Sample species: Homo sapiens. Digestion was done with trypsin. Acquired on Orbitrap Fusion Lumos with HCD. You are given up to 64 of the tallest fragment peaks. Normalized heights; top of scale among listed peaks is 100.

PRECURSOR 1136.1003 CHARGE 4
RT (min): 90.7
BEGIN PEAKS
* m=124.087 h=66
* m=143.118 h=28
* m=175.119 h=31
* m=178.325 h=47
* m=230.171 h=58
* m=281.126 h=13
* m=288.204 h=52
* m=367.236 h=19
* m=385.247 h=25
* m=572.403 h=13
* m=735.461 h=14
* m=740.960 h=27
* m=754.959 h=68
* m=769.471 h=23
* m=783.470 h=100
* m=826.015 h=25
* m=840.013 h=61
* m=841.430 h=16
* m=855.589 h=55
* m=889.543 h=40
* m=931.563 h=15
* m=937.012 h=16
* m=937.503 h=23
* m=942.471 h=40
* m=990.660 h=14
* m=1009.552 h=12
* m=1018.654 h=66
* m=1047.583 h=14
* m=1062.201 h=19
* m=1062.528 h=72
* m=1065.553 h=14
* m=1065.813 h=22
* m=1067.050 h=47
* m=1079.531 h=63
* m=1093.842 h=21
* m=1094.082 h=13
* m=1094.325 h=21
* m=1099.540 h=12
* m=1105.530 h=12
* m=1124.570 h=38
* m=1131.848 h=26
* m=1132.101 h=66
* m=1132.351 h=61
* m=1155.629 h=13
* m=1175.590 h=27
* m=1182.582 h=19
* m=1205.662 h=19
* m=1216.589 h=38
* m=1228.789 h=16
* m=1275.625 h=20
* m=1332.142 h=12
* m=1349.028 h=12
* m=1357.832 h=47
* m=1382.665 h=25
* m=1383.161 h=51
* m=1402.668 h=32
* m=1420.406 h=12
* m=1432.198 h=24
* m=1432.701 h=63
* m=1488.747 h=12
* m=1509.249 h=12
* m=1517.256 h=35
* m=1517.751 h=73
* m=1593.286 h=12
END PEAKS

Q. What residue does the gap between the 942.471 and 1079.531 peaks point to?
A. A residue mass of 137.059, that of histidine (H), matches the observed gap of 137.060.

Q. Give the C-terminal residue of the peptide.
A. Arginine, symbol R.

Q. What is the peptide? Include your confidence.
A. GILTLK(+229.16)YPIEHGIITNWDDMEK(+229.16)IWHHTFYNELR
Confidence in the match: confident

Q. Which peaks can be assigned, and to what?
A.
mz,ion
1018.654,b7
1132.101,prec-NH3(4+) isotope
1079.531,y8
1132.351,prec-NH3(4+) 2nd isotope
230.171,tag ion
855.589,b6
288.204,y2
1383.161,y19(2+) isotope
1357.832,b10
1067.050,y14(2+)
942.471,y7
889.543,b14(2+)
1216.589,y9
1124.570,y15(2+)
1402.668,y10
175.119,y1
143.118,a2
1131.848,prec-NH3(4+)
1382.665,y19(2+)
385.247,b4
367.236,b4-H2O
1062.201,y23(3+)
841.430,y6
937.012,y12(2+)
1228.789,b9
931.563,b15-NH3(2+)
990.660,a7
735.461,TLK(+229.16)Y internal
1332.142,y18(2+)
1009.552,b22(3+)

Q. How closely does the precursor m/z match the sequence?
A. By calculation the m/z is 1136.1016, which means an error of -1.1 ppm.

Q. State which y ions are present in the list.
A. y1, y2, y6, y7, y8, y9, y10, y12, y14, y15, y18, y19 and y23.